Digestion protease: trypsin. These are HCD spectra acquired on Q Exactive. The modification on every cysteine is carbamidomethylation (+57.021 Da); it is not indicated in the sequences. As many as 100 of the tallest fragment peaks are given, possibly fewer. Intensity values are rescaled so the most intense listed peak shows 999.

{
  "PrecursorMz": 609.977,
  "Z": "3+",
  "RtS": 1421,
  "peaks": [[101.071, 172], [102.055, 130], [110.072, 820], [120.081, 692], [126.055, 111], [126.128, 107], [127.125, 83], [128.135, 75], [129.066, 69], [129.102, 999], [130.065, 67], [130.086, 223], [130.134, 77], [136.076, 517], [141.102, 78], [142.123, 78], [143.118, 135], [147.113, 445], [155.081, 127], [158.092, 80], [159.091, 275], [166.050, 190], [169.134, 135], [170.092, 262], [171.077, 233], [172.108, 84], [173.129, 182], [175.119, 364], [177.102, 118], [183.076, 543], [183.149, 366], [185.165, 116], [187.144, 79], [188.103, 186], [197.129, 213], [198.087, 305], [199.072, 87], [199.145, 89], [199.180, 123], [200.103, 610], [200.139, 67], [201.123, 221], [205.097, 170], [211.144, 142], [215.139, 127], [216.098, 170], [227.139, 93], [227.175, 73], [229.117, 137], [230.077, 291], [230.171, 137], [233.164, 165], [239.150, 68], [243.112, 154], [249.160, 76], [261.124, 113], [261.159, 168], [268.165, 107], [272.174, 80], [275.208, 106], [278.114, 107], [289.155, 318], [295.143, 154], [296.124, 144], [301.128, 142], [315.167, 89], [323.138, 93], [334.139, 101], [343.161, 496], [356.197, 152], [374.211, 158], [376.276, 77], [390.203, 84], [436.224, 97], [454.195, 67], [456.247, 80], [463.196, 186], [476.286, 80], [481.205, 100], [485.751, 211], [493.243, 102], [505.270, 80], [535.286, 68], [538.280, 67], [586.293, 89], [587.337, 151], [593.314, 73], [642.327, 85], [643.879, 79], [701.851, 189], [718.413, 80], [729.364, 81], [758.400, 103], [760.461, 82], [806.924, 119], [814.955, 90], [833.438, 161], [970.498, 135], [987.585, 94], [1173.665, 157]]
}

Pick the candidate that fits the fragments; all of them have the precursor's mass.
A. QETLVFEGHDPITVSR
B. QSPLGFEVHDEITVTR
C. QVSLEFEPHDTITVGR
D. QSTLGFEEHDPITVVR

Answer: B
Ion matches (b and y): 1 for A, 11 for B, 2 for C and 3 for D.

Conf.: 0.99
Labelled peaks:
- 101.071: a1
- 102.055: E immonium
- 110.072: H immonium
- 120.081: F immonium
- 158.092: y1-NH3
- 175.119: y1
- 188.103: a2
- 198.087: b2-H2O
- 199.072: b2-NH3
- 216.098: b2
- 268.165: PLG internal
- 295.143: b3-H2O
- 296.124: b3-NH3
- 334.139: GFE internal
- 476.286: y4
- 481.205: EVHD internal
- 485.751: y8²⁺
- 535.286: y9²⁺
- 538.280: y14³⁺
- 701.851: y12²⁺
- 718.413: y6
- 758.400: y13²⁺
- 806.924: y14²⁺
- 833.438: y7
- 970.498: y8